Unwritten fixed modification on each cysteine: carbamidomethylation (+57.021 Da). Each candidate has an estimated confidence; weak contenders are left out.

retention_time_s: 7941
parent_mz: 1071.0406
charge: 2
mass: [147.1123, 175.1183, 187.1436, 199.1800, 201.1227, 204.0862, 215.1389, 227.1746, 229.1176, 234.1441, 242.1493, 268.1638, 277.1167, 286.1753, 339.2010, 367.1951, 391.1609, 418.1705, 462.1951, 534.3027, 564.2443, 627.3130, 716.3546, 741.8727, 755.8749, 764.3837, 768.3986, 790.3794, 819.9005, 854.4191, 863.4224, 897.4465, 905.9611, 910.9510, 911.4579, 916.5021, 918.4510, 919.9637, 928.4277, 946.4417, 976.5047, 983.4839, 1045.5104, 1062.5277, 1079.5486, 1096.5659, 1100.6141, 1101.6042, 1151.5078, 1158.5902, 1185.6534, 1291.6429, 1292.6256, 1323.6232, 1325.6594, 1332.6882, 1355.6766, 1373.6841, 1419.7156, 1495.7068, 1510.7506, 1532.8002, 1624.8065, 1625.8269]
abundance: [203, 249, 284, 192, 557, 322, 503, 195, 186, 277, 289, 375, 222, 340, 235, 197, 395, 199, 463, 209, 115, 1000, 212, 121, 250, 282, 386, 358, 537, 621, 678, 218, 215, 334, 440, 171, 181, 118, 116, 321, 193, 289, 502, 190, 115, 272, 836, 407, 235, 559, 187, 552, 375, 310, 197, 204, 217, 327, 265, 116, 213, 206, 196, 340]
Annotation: 768.3986 y7, 983.4839 y9, 1096.5659 y10, 1332.6882 y12, 1419.7156 y13, 1532.8002 y14, 277.1167 b2, 391.1609 b3, 462.1951 b4, 946.4417 b8, 1045.5104 b9, 1158.5902 b10, 1373.6841 b12, 1510.7506 b13, 755.8749 b13^2+, 819.9005 b14^2+, 863.4224 b15^2+, 919.9637 b16^2+, 976.5047 b17^2+, 1079.5486 y10-17, 928.4277 b8-18, 1355.6766 b12-18, 854.4191 b15-18^2+, 910.9510 b16-18^2+, 911.4579 b16-17^2+, 918.4510 a8, 1062.5277 precursor-17^2+, 199.1800 LL-28 internal, 201.1227 LS internal, 227.1746 LL internal
Putative peptide: FENAFLSHVISQHQSLLGN - 0.99
Modifications: none | Elemental formula: C96H145N27O29 | Theoretical neutral mass: 2140.0702 Da | Explained intensity: 48% | Bonds covered: 15 of 18 | Source protein: ATP synthase F(1) complex subunit alpha, mitochondrial (Atp5f1a, Q03265) | Residues: 507-525 | Protein's organism: Mus musculus | Precursor neutral mass: 2140.067 Da | Termini: one end was not made by the enzyme | Order taken from the database: F1-E2, S11-Q12, G18-N19

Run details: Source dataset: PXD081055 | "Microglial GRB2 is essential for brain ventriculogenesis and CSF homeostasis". Species: Mus musculus. Experimental condition: material: whole brain; genotype: microglia-specific Grb2 knockout (Cx3cr1-Cre Grb2 fl/fl); health: hydrocephalus. Cleaved with trypsin. MS instrument: Q Exactive Plus | fragmentation: HCD.